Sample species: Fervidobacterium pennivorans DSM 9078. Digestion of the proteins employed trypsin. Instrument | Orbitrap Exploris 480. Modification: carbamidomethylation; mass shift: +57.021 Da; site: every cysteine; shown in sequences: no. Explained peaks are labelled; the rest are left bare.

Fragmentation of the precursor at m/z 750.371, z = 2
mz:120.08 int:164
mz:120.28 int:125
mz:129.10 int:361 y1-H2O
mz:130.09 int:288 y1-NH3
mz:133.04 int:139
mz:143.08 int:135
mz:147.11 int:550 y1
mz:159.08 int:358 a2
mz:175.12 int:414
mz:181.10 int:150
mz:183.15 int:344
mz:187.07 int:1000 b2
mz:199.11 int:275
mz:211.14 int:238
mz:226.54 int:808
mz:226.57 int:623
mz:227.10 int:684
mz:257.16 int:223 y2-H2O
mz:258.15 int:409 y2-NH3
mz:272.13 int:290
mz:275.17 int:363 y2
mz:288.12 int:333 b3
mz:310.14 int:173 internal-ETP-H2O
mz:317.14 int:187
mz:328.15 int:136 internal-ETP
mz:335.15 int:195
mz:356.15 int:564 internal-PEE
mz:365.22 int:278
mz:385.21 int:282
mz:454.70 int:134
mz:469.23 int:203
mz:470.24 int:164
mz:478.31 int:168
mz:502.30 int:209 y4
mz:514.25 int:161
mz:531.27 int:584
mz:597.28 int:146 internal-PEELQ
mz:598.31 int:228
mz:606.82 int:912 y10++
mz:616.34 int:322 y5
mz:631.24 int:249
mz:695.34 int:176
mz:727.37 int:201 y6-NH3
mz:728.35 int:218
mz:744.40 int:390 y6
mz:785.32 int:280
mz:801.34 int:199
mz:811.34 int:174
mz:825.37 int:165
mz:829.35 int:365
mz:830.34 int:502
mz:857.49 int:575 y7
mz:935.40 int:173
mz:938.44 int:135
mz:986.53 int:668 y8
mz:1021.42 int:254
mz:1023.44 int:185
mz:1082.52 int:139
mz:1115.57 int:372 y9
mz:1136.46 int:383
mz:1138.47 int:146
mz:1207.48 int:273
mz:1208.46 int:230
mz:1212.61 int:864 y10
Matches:
#1 GETPEELQNNIQK (confidence 0.99)
Elemental formula: C62H102N18O25; Share of listed intensity explained: 46%; Bond coverage: 10 of 12; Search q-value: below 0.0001; Protein match: Peptidase family protein (Ferpe_1936, H9UEP2); Protein's organism: Fervidobacterium pennivorans; Measured neutral mass: 1498.727 Da; Cleavage: one end was not made by the enzyme; Order taken from the database: G1-E2, N10-I11